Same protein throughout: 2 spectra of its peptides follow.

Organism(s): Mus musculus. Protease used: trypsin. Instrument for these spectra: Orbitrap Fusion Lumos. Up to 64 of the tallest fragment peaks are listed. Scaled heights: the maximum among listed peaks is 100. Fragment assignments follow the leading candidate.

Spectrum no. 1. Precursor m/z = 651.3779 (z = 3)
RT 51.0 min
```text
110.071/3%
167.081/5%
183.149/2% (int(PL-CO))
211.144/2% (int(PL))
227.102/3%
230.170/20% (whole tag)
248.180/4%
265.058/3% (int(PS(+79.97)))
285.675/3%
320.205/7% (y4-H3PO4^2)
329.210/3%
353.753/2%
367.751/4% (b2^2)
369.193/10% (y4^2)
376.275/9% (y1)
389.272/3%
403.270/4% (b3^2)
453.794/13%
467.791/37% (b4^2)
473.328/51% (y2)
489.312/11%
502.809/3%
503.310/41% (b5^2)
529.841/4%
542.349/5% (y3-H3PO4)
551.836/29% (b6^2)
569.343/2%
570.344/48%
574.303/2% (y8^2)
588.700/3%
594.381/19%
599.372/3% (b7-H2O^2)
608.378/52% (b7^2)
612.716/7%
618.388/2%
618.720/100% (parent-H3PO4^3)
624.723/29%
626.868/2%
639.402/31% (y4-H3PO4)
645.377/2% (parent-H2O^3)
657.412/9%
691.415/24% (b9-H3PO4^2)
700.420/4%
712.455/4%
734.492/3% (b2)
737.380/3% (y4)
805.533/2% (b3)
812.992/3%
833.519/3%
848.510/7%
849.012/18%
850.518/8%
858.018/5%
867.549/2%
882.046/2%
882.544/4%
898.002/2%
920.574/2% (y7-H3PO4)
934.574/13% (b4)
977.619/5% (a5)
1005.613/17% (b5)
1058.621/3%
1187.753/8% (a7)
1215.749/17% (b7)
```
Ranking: {"(+229.16)-FK(+229.16)AEAPLPS(+79.97)PK(+229.16)": "very high"}

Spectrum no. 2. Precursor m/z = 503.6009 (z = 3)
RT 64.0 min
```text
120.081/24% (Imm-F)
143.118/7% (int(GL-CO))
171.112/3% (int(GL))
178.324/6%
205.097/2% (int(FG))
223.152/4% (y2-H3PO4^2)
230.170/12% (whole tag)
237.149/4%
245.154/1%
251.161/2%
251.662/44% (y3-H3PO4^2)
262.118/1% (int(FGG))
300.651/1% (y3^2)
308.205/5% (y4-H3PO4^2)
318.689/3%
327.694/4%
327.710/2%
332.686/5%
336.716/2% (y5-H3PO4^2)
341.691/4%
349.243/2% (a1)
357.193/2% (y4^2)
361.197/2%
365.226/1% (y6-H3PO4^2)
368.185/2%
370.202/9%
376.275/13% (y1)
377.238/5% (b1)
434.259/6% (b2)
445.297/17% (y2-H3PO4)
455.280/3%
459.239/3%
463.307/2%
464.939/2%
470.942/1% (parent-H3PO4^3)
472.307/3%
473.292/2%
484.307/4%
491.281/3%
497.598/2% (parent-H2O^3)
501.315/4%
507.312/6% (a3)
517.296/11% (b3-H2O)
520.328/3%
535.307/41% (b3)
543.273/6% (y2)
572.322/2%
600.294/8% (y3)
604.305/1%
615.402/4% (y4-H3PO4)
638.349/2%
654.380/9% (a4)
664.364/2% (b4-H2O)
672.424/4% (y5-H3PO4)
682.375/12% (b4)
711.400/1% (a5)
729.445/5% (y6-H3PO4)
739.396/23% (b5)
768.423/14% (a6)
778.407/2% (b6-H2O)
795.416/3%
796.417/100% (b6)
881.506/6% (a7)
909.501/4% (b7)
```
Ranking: {"(+229.16)-FGTFGGLGS(+79.97)K(+229.16)": "very high"}

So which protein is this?
AHNAK nucleoprotein (Ahnak, E9Q616).